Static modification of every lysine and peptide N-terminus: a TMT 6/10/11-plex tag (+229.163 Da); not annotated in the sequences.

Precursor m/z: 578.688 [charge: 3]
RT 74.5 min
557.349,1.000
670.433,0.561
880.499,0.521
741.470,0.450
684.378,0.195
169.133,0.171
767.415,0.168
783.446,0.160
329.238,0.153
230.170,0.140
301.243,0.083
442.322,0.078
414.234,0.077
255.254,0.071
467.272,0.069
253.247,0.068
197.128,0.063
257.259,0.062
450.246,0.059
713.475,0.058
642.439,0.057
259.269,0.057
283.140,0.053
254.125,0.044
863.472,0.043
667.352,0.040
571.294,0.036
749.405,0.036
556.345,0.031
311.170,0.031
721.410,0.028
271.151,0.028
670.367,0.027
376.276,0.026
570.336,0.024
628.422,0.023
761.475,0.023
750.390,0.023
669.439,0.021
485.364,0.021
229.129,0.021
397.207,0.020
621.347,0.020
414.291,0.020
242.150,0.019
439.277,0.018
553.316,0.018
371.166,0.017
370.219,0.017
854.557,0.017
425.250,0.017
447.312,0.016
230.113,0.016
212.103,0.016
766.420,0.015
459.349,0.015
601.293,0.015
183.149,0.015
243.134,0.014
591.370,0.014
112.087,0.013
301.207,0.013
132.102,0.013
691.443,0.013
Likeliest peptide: VLDLAIPVNRPGQL
Confidence: 50%
Close rivals: VLDLAIPVNRPGQI, probability 50%
Leucine and isoleucine cannot be told apart here.
Observed mass: 1733.042 Da
Explained peaks under the best match: 112.087 [immonium R-NH3]; 132.102 [y(1)]; 169.133 [internal-PV-CO]; 197.128 [internal-PV]; 230.170 [intact tag]; 242.150 [y(2)-H2O]; 243.134 [y(2)-NH3]; 271.151 [internal-NR]; 283.140 [internal-PGQ]; 301.243 [a(1)]; 311.170 [internal-PVN]; 329.238 [b(1)]; 370.219 [internal-VNR]; 397.207 [y(4)-NH3]; 414.234 [y(4)]; 442.322 [b(2)]; 467.272 [internal-PVNR]; 557.349 [b(3)]; 570.336 [y(5)]; 621.347 [internal-PVNRPG]; 642.439 [a(4)]; 667.352 [y(6)-NH3]; 670.433 [b(4)]; 684.378 [y(6)]; 713.475 [a(5)]; 741.470 [b(5)]; 766.420 [y(7)-NH3]; 783.446 [y(7)]; 854.557 [b(6)]; 863.472 [y(8)-NH3]; 880.499 [y(8)]

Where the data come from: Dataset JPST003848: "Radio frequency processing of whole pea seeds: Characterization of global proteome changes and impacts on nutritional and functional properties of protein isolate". Sample from Lathyrus oleraceus subsp. oleraceus. Sample details: material: seed protein isolate. Digestion: trypsin. Source instrument: Q Exactive.